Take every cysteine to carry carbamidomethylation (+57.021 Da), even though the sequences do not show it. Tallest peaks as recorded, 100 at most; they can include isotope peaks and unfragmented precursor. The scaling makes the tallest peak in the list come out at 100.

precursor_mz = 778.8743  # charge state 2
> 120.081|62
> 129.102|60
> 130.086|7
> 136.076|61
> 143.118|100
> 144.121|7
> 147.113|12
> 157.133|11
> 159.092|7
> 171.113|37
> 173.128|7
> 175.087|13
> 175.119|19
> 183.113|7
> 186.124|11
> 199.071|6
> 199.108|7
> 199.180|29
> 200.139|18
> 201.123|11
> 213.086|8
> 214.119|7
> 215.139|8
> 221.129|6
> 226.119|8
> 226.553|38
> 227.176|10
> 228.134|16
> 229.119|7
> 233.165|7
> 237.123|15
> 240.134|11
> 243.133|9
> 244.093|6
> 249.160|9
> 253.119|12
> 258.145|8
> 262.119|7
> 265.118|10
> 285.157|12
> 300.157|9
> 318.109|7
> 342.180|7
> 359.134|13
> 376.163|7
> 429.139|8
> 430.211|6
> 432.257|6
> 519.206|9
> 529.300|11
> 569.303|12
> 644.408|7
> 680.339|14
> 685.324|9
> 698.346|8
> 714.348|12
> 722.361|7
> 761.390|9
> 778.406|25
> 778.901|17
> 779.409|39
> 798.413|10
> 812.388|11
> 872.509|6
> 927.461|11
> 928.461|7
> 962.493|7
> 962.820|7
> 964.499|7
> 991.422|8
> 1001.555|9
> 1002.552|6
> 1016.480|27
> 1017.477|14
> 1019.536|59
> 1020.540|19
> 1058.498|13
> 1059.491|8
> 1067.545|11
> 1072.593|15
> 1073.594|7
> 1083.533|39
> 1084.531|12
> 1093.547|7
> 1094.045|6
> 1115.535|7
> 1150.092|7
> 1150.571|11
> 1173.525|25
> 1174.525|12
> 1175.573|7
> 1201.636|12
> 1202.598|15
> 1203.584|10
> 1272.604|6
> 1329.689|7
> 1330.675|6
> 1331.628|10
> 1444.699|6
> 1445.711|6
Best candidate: GLNVDMELAEFYR, 99%
Elemental formula: C69H105N17O22S
Theoretical neutral mass: 1555.7341 Da
Precursor error: -0.0 ppm
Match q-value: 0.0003
Organism: Fervidobacterium pennivorans
Neutral mass: 1555.734 Da
Peak assignments: y1+ = 175.119, y5+ = 685.324, y6+ = 798.413, y7+ = 927.461, y8+ = 1058.498, y9+ = 1173.525, y10+ = 1272.604, b2+ = 171.113, b3+ = 285.157, a2+ = 143.118, Imm-F = 120.081, Imm-Y = 136.076, a2+ iso1 = 144.121, y7+ iso1 = 928.461, y9+ iso1 = 1174.525
Likely also present: NLQEAEEVLVGSLR (2+), giving b2+ = 228.134, y4+ = 432.257, y6+ = 644.408, y10+ = 1072.593, y11+ = 1201.636

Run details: Biological source: Fervidobacterium pennivorans DSM 9078. Sample details: strain: DSM 9078; genome: CP003260. The sample was digested using trypsin. Spectrometer: Orbitrap Exploris 480.